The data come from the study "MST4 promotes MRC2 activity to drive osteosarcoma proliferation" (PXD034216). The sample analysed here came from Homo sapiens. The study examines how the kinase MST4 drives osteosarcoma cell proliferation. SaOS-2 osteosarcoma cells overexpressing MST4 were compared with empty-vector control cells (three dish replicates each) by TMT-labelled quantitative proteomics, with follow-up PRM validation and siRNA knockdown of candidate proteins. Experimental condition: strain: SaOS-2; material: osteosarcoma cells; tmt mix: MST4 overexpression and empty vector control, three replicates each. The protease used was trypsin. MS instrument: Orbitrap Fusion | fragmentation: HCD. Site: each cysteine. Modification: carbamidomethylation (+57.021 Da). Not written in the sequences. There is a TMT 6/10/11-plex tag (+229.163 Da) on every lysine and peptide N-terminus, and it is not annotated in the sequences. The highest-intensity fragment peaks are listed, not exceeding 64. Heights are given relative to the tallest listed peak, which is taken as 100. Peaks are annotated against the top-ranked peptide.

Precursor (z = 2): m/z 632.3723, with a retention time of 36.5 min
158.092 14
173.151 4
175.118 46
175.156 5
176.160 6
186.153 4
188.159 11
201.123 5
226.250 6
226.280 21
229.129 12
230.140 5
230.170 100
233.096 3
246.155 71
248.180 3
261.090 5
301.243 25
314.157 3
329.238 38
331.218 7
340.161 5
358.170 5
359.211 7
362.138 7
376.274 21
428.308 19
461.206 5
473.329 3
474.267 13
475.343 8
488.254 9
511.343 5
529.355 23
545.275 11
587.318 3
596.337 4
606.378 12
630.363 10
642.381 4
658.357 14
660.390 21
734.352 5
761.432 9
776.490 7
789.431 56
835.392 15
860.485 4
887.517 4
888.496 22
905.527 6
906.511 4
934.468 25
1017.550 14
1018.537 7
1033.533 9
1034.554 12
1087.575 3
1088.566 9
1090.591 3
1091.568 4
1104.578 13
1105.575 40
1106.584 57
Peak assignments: 230.170: intact tag; 331.218: a1; 359.211: b1; 376.274: y1; 475.343: y2; 488.254: b2; 545.275: b3; 606.378: y3; 630.363: a4; 658.357: b4; 776.490: y5; 887.517: y6-H2O; 888.496: y6-NH3; 905.527: y6
Possible sequences:
- EEGIMVK | 0.90
Precursor error: -0.8 ppm
Share of listed intensity explained: 26%
Bonds covered: 6 of 6
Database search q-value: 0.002
Observed mass: 1262.730 Da